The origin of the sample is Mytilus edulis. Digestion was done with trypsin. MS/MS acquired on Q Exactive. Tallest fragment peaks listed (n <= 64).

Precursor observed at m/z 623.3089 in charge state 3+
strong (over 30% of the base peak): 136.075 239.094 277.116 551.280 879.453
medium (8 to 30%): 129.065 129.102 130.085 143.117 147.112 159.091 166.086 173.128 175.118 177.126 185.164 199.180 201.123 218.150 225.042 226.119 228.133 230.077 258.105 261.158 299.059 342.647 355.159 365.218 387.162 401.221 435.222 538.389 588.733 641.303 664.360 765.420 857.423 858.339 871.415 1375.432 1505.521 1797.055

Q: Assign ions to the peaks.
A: 147.112 is y1, 218.150 is y2, 365.218 is y3, 551.280 is y5, 664.360 is y6, 765.420 is y7, 879.453 is y8, 258.105 is b2, 129.102 is y1-H2O, 130.085 is y1-NH3, 201.123 is y2-NH3, 387.162 is b3-H2O

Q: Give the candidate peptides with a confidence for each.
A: {"EQFEDNIINTIGEFAK": 0.99}

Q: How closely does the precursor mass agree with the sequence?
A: Referenced to the computed m/z of 623.3073, the error is +2.6 ppm.